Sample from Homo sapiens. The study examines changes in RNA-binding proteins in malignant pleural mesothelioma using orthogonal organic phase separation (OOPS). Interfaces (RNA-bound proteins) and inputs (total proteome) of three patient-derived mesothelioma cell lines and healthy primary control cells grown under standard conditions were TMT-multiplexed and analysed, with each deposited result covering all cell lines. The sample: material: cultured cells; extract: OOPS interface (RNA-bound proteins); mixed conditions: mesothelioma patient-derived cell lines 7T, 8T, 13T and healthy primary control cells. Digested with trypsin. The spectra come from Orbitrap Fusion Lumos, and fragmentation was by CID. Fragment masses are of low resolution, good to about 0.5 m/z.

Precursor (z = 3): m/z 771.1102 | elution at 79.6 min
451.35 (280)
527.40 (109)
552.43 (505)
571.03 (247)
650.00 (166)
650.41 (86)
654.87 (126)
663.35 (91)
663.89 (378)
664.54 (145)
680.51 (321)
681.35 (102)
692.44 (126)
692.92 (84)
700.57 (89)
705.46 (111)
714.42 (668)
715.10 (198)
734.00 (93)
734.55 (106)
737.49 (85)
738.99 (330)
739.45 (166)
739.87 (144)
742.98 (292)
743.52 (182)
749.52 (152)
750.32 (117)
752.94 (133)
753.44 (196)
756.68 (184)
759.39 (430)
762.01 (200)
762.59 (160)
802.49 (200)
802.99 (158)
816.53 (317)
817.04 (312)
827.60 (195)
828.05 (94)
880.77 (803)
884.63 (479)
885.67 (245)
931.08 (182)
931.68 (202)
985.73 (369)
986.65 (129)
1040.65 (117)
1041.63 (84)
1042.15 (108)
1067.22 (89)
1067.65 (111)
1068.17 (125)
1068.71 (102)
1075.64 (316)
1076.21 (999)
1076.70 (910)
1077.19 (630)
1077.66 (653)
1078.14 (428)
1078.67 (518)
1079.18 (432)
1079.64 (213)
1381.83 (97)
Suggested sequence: (tmtpro)-K(tmtpro)AGSTSWTGFQTK(tmtpro)
Reliability: very high, 99%
Runners-up: -
Molecular formula: C86[13C]21H170N20[15N]6O29
Calculated monoisotopic mass: 2310.3154 Da
Precursor mass error: -2.9 ppm
Backbone bonds with an ion: 9 of 12
Protein match: RNA-binding protein 28 (RBM28, Q9NW13)
Location: 641-653
Protein's organism: Homo sapiens
Annotated peaks: 880.77: b11++, 714.42: b8++, 552.43: y2+, 884.63: y5+, 663.89: b7++, 985.73: y6+, 680.51: y3+, 816.53: b10++, 742.98: b9++, 451.35: y1+, 571.03: b6++, 885.67: y5+ 13C, 827.60: y4+, 931.08: b12++, 986.65: y6+ 13C, 705.46: b8-H2O++, 527.40: b5++, 681.35: y3+ 13C, 734.00: b9-H2O++, 737.49: b1+